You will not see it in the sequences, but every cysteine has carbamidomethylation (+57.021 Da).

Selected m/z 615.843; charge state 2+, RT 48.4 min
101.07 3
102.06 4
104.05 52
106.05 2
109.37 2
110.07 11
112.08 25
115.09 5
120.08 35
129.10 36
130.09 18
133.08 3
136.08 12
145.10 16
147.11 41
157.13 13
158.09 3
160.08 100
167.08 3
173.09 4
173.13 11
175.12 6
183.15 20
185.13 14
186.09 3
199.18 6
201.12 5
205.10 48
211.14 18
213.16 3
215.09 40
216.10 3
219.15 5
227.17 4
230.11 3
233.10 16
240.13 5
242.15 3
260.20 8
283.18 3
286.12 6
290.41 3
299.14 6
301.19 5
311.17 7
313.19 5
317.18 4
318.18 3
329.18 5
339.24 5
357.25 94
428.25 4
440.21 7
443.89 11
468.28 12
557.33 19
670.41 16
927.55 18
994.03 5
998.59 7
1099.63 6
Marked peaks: 102.06: Imm-E, 104.05: Imm-M, 129.10: y1-H2O, 130.09: y1-NH3, 145.10: int. TA-CO, 147.11: y1, 157.13: int. IA-CO, 173.09: int. TA, 173.13: int. SI-CO, 183.15: int. PL-CO, 185.13: int. IA, 199.18: int. II-CO, 201.12: int. SI, 205.10: a2, 211.14: int. PL, 215.09: b2-H2O, 216.10: int. AGS, 227.17: int. II, 230.11: int. TAG, 233.10: b2, 260.20: y2, 286.12: b3-H2O, 329.18: int. AGSI, 339.24: y3-H2O, 357.25: y3, 468.28: y4-H2O, 557.33: y5, 670.41: y6, 927.55: y9, 998.59: y10, 1099.63: y11
Rank 1: MTAGSIIAEPLK (0.99)
Modified residues: none
Elemental formula: C54H95N13O17S
Calculated mass: 1229.6690 Da
Intensity explained: 66%
Bonds covered: 8 of 11
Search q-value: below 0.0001
Protein match: ATP-binding cassette domain-containing protein (oppF, A0A0B7GVC7)
Stretches of unproven order: G4-I6, A8-E9

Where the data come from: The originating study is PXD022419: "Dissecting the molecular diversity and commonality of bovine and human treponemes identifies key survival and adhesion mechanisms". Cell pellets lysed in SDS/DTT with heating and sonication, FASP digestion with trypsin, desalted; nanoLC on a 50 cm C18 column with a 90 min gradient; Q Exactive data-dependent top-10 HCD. Enzyme: trypsin. Source instrument: Q Exactive.